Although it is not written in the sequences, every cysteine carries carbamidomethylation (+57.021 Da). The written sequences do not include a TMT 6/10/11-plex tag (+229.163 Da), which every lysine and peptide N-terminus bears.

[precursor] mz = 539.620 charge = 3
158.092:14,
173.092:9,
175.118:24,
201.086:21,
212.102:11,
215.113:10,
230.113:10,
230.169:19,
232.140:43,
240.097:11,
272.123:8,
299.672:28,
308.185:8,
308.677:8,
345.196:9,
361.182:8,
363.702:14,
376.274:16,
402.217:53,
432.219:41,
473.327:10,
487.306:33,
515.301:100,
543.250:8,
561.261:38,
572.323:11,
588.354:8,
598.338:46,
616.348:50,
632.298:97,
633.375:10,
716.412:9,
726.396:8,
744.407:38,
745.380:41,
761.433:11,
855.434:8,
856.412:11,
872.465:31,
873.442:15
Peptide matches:
- DGLTQQLAEAEGR: 0.99
Modifications: only the fixed ones; Share of listed intensity explained: 87%; Protein match: Flagellar associated protein (CHLRE_02g077600v5, A0A2K3E0D7); Neutral mass: 1615.838 Da
Ion assignments: 158.09 y1-17, 173.09 internal AE-28, 175.12 y1, 201.09 internal AE, 212.10 internal TQ-18, 215.11 y2-17, 230.11 internal TQ, 230.17 whole tag, 232.14 y2, 272.12 internal AEA, 345.20 b1, 361.18 y3, 402.22 b2, 432.22 y4, 487.31 a3, 515.30 b3, 543.25 y5-18, 561.26 y5, 588.35 a4, 598.34 b4-18, 616.35 b4, 632.30 y6, 716.41 a5, 726.40 b5-18, 744.41 b5, 745.38 y7, 855.43 b6-17, 856.41 y8-17, 872.47 b6, 873.44 y8

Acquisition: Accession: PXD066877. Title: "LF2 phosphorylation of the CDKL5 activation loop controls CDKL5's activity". Sample: Chlamydomonas reinhardtii. Recorded for this sample: method: TMT 6-plex, Q Exactive Plus. Digestion: trypsin. The data were collected using HCD fragmentation.